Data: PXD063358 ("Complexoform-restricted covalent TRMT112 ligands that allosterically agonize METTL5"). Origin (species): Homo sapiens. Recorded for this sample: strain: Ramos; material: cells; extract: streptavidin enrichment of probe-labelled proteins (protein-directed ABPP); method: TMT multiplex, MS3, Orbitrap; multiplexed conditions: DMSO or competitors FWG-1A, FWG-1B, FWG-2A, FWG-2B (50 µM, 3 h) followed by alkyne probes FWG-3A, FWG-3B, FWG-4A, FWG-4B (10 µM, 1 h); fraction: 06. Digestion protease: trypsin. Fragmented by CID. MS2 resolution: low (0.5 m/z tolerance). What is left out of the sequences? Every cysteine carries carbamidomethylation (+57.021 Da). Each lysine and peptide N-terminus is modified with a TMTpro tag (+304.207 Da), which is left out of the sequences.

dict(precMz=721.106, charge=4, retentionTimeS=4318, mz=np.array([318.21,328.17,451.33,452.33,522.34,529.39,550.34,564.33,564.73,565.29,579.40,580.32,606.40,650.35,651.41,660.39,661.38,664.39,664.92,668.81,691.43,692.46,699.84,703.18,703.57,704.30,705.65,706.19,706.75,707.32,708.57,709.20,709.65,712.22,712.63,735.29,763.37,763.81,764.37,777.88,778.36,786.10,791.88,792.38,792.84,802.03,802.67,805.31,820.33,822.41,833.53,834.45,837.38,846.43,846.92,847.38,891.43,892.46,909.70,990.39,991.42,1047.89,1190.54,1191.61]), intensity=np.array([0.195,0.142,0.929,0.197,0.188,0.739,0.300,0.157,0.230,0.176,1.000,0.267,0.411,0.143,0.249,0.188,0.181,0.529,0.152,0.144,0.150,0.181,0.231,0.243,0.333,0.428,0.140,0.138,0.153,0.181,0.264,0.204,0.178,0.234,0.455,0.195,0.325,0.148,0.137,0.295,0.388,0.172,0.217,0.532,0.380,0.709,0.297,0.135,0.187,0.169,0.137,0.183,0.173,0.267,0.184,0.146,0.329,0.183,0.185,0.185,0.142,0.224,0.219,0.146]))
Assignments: 451.33: y(1) +K | 550.34: y(2) +V | 651.41: y(3) +T | 704.30: y(10)^2 | 777.88: y(11)^2 +F | 846.43: y(12)^2 +H | 691.43: b(4) | 891.43: b(6) +AE | 1190.54: b(8) +WL | 990.39: b(15)^2 | 606.40: a(3) | 664.39: b(9)^2 or y(14)^3 | 452.33: y(1) isotope | 892.46: b(6) isotope | 1191.61: b(8) isotope
Best hit: EAEGAEWLHFASCGEDHTVK (99%)
Calculated mass: 2880.3998 Da
Backbone bonds with an ion: 9 of 19
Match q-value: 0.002
Protein match: Elongator complex protein 2 (ELP2, Q6IA86)
Measured neutral mass: 2880.395 Da